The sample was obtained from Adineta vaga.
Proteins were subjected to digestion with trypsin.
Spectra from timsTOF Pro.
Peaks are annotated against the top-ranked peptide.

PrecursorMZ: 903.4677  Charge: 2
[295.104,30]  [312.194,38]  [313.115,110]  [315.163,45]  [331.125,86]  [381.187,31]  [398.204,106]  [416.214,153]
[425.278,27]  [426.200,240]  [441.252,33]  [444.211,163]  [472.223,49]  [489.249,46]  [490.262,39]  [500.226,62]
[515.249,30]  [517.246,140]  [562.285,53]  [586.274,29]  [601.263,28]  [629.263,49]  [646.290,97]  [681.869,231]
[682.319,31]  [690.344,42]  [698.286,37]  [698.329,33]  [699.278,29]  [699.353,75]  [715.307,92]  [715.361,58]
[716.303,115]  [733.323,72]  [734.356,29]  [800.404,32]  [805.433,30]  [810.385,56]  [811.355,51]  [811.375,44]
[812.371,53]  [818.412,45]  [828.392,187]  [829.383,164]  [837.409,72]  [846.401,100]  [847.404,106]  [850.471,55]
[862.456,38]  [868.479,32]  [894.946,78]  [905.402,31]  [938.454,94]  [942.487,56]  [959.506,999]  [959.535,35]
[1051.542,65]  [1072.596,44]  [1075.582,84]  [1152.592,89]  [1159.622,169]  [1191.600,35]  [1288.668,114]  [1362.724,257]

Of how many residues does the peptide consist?
Number of residues: 17.

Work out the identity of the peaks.
562.285 (y5), 690.344 (y6), 837.409 (y7), 938.454 (y8), 1051.542 (y9), 1152.592 (y10), 1362.724 (y12), 681.869 (y12(2+)), 331.125 (b4), 444.211 (b5), 868.479 (b9), 416.214 (y4-NH3), 313.115 (b4-H2O), 426.200 (b5-H2O), 850.471 (b9-H2O), 894.946 (precursor-NH3(2+)), 312.194 (int. PIT), 425.278 (int. IPIT)

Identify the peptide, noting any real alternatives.
1. EGGSIPITLTFQEQTGK, probability 99%

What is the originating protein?
Peptidase M20 dimerisation domain-containing protein (EDS130_LOCUS8678, A0A814K4H9, Adineta ricciae), residues 417 to 433 (other genes whose proteins hold it: 4).

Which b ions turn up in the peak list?
b4, b5 and b9.